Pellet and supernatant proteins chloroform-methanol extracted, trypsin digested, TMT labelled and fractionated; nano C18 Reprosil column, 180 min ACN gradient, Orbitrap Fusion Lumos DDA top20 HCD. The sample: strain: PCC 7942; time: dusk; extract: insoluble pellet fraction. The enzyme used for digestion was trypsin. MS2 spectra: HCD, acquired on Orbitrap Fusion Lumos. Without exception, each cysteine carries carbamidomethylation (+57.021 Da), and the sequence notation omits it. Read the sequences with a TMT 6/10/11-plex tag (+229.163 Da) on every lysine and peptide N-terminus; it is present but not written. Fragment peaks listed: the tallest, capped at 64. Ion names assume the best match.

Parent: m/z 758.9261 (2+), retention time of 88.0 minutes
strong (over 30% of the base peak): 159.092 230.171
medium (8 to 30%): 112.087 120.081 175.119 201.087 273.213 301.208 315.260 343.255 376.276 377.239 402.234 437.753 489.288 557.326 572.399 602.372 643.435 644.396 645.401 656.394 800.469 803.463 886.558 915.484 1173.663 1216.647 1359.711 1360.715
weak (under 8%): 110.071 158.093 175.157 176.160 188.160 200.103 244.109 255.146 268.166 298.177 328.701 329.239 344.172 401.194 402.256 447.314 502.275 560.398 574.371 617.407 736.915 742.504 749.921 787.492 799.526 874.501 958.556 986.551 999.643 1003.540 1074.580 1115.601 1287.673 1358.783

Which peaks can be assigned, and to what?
{"y1+": 175.119, "y7+": 915.484, "y9+": 1115.601, "y10+": 1216.647, "b1+": 301.208, "b2+": 402.256, "b3+": 489.288, "b4+": 602.372, "b6+": 800.469, "b7+": 986.551, "y1-NH3+": 158.093, "y2-NH3+": 344.172, "y3-NH3+": 401.194, "a1+": 273.213, "a4+": 574.371, "a7+": 958.556, "precursor-H2O++": 749.921, "int(SLP)": 298.177, "immonium R-NH3": 112.087, "immonium W": 159.092, "intact tag": 230.171}

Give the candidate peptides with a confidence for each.
ATSLPTWLGWR (99%)

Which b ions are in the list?
b1, b2, b3, b4, b6 and b7.